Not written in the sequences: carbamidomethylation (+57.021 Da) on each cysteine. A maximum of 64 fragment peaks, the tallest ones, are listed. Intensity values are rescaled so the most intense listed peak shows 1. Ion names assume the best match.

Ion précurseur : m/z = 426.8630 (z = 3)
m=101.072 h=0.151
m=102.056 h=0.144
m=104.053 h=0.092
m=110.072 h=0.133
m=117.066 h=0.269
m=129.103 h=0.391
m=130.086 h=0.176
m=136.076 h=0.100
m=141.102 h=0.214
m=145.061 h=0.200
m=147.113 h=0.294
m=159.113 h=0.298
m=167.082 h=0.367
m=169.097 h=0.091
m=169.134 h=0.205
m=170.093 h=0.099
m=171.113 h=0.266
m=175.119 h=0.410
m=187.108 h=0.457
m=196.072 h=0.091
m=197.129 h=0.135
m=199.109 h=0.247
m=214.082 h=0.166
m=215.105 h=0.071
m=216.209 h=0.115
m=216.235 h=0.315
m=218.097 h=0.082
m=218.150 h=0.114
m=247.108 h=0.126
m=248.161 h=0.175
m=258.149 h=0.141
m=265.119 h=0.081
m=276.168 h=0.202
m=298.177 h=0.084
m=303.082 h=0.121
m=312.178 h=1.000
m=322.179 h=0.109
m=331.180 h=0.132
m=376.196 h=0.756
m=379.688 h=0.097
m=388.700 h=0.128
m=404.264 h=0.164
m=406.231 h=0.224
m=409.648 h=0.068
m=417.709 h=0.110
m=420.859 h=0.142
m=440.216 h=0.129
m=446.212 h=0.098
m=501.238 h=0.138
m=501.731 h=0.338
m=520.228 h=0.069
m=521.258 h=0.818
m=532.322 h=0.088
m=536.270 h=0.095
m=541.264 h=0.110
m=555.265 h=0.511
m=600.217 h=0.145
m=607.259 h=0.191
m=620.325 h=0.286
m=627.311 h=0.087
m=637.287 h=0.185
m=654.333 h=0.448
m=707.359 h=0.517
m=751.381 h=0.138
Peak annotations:
- 175.119: y1 +R
- 276.168: y2 +T
- 404.264: y3 +K
- 532.322: y4 +Q
- 388.700: y6^2+ +DE
- 446.212: y7^2+ +D
- 258.149: y4-17^2+
- 322.179: y5-18^2+
- 501.238: y8-18^2+
- 501.731: y8-17^2+
- 600.217: b5-18
- 101.072: a1
- 420.859: prec-18^3+
- 102.056: Imm-E
- 104.053: Imm-M
Putative IDs:
1. QMQDDEQKTR [99%]
Mods: none | Molecular formula: C49H83N17O21S | Share of listed intensity explained: 18% | Bonds covered: 6 of 9 | Species: Homo sapiens | Observed mass: 1277.567 Da
Apparently also in the isolation window: GSSVDSATK/2 at m/z 426.21, with b2 145.061, y1 147.113, y2 248.161, y4 406.231, y5 521.258, y6 620.325, y7 707.359

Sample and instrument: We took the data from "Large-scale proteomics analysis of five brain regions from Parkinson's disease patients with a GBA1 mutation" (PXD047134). This one is from Homo sapiens. Sample conditions: material: brain tissue; clinical group: idiopathic Parkinson's disease. Protein cleavage by trypsin. Fragmentation was carried out by HCD, with Q Exactive HF as the instrument.